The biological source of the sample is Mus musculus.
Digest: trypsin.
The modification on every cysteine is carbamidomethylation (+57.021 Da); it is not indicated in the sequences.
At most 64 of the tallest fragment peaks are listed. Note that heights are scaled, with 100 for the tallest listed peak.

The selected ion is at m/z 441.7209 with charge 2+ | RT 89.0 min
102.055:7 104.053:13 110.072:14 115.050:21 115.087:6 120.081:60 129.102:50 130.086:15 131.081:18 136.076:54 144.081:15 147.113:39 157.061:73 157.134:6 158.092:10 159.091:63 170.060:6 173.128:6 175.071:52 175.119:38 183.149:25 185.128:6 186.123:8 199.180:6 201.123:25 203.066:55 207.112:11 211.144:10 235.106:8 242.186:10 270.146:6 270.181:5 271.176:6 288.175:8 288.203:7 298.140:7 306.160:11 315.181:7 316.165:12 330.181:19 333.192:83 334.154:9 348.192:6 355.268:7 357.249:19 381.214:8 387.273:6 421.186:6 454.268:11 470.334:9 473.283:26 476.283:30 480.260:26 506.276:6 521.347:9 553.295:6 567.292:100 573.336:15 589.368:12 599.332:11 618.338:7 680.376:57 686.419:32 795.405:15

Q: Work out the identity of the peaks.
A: [(120.081, "F immonium"), (129.102, "y1-H2O+"), (130.086, "y1-NH3+"), (147.113, "y1+"), (159.091, "W immonium"), (173.128, "int(IS-CO)"), (175.071, "a2+"), (201.123, "int(IS)"), (203.066, "b2+"), (207.112, "int(SF-CO)"), (235.106, "int(SF)"), (298.140, "b3-H2O+"), (306.160, "int(FW-CO)"), (315.181, "y2-H2O+"), (316.165, "y2-NH3+"), (330.181, "int(ISF-H2O)"), (333.192, "y2+"), (334.154, "int(FW)"), (348.192, "int(ISF)"), (421.186, "int(SFW)"), (480.260, "y3+"), (567.292, "y4+"), (680.376, "y5+"), (795.405, "y6+")]

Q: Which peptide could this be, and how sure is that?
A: SDISFWK - 99%

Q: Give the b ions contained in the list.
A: b2.

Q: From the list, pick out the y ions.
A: y1, y2, y3, y4, y5 and y6.